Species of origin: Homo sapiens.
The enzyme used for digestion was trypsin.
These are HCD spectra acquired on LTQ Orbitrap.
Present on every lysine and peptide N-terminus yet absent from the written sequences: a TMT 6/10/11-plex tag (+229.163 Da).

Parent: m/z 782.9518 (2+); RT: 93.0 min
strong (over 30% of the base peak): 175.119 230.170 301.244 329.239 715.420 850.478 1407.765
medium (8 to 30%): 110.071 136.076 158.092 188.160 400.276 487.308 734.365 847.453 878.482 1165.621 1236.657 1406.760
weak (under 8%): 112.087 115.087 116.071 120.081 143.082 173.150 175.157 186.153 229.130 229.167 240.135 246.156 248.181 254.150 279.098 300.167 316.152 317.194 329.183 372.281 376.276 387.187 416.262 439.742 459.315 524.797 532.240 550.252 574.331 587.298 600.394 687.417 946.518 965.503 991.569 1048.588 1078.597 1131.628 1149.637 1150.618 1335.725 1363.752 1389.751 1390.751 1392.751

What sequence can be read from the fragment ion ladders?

Converting the precursor at m/z 782.9518 (2+) to neutral mass gives 1563.889 Da.

The y ladder begins at 19.018 (water plus a proton) and is read from the C-terminus:
y1 175.119: +156.101 = R
y2 246.156: +71.037 = A
y3 317.194: +71.038 = A
y4 416.262: +99.068 = V
y6 574.331: +158.069 = a gap that fits A + S, or G + T (order open)
y7 687.417: +113.086 = L/I
y8 850.478: +163.061 = Y
y9 965.503: +115.025 = D
y10 1078.597: +113.094 = L/I
y11 1165.621: +87.024 = S
y12 1236.657: +71.036 = A
From the last y ion to the whole peptide (MH+): 328.24 = V with the terminal +229.16

The b ions, taken from the N-terminus, build up from a proton (1.007):
b1 329.239: +328.232 = V with the terminal +229.16
b2 400.276: +71.037 = A
b3 487.308: +87.032 = S
b4 600.394: +113.086 = L/I
b5 715.420: +115.026 = D
b6 878.482: +163.062 = Y
b7 991.569: +113.087 = L/I
b8 1048.588: +57.019 = G
b9 1149.637: +101.049 = T

This spectrum was matched to VASLDYLGTVAAR, which has a computed mass of 1563.882 Da. The steps do not tell L from I, so the letters chosen there are not shown by the ladders.

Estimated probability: 0.99
Fragment assignments:
175.119	y_1
246.156	y_2
317.194	y_3
416.262	y_4
574.331	y_6
687.417	y_7
850.478	y_8
965.503	y_9
1078.597	y_10
1165.621	y_11
1236.657	y_12
329.239	b_1
400.276	b_2
487.308	b_3
600.394	b_4
715.420	b_5
878.482	b_6
991.569	b_7
1048.588	b_8
1149.637	b_9
158.092	y_1-NH3
229.130	y_2-NH3
300.167	y_3-NH3
1131.628	b_9-H2O
301.244	a_1
372.281	a_2
459.315	a_3
115.087	internal-AA-CO
143.082	internal-AA
279.098	internal-DY
316.152	internal-SLD
329.183	internal-GTVA
387.187	internal-ASLD
112.087	imm R-NH3
136.076	imm Y
230.170	tag ion